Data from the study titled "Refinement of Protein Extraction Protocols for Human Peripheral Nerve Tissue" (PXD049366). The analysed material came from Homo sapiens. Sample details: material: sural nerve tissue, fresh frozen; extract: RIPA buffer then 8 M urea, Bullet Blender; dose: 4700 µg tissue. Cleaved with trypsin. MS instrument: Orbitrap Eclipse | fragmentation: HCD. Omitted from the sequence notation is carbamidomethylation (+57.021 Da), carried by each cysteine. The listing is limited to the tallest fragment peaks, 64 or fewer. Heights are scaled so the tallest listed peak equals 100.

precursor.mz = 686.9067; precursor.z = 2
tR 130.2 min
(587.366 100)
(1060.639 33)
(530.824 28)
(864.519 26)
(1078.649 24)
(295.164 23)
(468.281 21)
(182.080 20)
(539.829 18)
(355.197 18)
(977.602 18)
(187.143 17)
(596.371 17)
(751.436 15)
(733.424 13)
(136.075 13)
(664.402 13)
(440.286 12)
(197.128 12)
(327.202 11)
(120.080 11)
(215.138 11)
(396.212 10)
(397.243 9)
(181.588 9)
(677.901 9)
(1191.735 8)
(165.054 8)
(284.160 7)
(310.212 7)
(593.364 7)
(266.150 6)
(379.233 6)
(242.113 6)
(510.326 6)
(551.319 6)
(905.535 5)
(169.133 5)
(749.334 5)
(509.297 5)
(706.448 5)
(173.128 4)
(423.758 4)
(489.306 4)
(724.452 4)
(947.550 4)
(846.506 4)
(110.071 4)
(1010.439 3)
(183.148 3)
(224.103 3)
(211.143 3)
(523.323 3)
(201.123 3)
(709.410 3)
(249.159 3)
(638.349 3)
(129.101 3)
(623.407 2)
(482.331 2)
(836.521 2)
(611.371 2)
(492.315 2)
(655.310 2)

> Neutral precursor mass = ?
Neutral mass: 1371.799 Da; formula: (m/z − 1.00728) × 2.

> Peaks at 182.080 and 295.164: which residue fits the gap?
They sit 113.084 apart, and that matches leucine or isoleucine (L/I) (residue mass 113.084).

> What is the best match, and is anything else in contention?
LPSGLPVSLLTLY
Certainty: confident, 98%

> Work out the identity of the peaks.
1060.639 [b11-H2O], 864.519 [b9], 1078.649 [b11], 295.164 [y2], 468.281 [b5], 182.080 [y1], 355.197 [b4], 977.602 [b10], 187.143 [internal LT-CO], 751.436 [b8], 733.424 [b8-H2O], 136.075 [immonium Y], 664.402 [b7], 440.286 [a5], 197.128 [internal PV], 327.202 [a4], 215.138 [internal LT], 396.212 [y3], 397.243 [internal LPVS], 677.901 [prec-H2O^2], 1191.735 [b12], 284.160 [internal PVS], 310.212 [internal LPV], 266.150 [internal PVS-H2O], 242.113 [internal PSG], 510.326 [internal PVSLL], 551.319 [internal PSGLPV], 905.535 [y8], 169.133 [internal PV-CO], 509.297 [y4], 173.128 [internal SL-CO], 846.506 [b9-H2O], 183.148 [a2], 224.103 [internal PSG-H2O], 211.143 [b2], 201.123 [internal SL], 709.410 [y6], 836.521 [a9], 611.371 [internal PVSLLT]